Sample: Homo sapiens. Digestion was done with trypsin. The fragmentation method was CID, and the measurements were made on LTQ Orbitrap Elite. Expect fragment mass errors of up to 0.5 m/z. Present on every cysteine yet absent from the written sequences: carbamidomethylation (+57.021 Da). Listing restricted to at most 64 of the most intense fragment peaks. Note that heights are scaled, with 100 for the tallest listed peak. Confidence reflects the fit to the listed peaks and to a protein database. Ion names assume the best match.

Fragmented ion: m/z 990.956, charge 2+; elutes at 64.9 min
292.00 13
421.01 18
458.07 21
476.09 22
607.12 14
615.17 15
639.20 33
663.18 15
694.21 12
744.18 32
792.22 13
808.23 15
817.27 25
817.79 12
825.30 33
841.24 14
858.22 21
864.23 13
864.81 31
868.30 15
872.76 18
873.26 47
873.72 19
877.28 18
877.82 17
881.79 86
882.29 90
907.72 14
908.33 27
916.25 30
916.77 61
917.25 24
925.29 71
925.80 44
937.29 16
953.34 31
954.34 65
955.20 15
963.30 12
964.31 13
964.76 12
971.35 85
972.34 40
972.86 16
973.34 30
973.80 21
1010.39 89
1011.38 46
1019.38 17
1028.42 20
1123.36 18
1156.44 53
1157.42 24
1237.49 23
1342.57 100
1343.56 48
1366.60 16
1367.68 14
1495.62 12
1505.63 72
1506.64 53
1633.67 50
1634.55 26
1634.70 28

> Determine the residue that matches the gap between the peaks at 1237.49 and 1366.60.
The gap is 129.11, which matches glutamate (E), residue mass 129.04.

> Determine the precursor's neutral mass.
1979.897 Da, where the mass equals 2 times (m/z − 1.00728).

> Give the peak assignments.
476.09 is y(4), 639.20 is y(5), 825.30 is y(7), 953.34 is y(8), 1010.39 is y(9), 1123.36 is y(10), 1237.49 is y(11), 1366.60 is y(12), 1495.62 is y(13), 877.28 is y(15)^2, 615.17 is b(5), 744.18 is b(6), 858.22 is b(7), 971.35 is b(8), 1028.42 is b(9), 1156.44 is b(10), 1342.57 is b(12), 1505.63 is b(13), 1633.67 is b(14), 817.27 is b(14)^2, 881.79 is b(15)^2, 925.29 is b(16)^2, 808.23 is y(7)-17, 868.30 is y(15)-18^2, 841.24 is b(7)-17, 954.34 is b(8)-17, 458.07 is a(4) or y(4)-18, 955.20 is b(8)-17 M+1, 972.34 is b(8) M+1, 1011.38 is y(9) M+1, 1157.42 is b(10) M+1, 1343.56 is b(12) M+1, 1367.68 is y(12) M+1, 1506.64 is b(13) M+1, 1634.55 is b(14) M+1

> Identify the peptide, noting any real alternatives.
NLEEEENLGKGEYQESL, very high

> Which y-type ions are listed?
y4, y5, y7, y8, y9, y10, y11, y12, y13 and y15.